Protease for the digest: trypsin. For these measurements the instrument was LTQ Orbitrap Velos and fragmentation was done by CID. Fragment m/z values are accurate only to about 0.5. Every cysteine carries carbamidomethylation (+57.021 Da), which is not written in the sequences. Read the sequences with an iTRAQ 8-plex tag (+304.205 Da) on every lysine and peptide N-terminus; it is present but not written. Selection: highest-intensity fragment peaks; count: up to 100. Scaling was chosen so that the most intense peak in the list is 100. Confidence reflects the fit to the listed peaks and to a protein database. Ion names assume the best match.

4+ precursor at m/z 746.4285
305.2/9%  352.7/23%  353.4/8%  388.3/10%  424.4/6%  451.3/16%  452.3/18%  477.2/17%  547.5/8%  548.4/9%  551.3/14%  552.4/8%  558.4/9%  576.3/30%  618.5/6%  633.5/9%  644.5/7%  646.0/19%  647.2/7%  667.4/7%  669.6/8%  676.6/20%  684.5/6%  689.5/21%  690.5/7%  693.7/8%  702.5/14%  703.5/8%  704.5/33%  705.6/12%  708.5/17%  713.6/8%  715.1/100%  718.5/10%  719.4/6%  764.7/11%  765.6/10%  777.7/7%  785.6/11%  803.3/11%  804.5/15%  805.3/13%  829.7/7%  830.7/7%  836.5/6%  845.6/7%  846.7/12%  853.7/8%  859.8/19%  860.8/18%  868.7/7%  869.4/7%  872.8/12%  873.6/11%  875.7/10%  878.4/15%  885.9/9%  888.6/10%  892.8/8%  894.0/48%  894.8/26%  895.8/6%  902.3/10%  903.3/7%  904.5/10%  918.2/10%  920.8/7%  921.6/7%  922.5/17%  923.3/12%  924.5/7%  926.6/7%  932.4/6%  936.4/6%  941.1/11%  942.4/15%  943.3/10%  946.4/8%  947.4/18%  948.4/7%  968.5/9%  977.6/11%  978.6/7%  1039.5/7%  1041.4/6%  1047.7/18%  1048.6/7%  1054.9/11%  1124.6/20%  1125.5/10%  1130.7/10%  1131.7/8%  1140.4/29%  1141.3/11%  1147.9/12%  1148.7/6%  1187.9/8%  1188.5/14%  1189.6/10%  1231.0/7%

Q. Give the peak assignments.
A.
- 704.5: y3 +PKR
- 868.7: y9^2
- 918.2: y10^2 +V
- 968.5: y11^2 +T
- 1054.9: y13^2 +GD
- 1147.9: y15^2 +GE
- 477.2: b2 +TA
- 576.3: b3 +V
- 689.5: b4 +L
- 875.7: b6 +GE
- 932.4: b7 +G
- 1047.7: b8 +D
- 1140.4: b16^2
- 558.4: b3-18
- 548.4: a3
- 690.5: b4 iso1
- 705.6: y3 iso1
- 1048.6: b8 iso1

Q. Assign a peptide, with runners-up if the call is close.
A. TAVLGEGDTVQLENKDPKR
ID confidence: near certain

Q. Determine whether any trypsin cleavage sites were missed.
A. 2 (after K15 and K18).

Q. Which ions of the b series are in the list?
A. b2, b3, b4, b6, b7, b8 and b16.

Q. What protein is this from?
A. Pirin (Pir, Q5M827, Rattus norvegicus), residues 217 to 235.

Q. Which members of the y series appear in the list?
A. y3, y9, y10, y11, y13 and y15.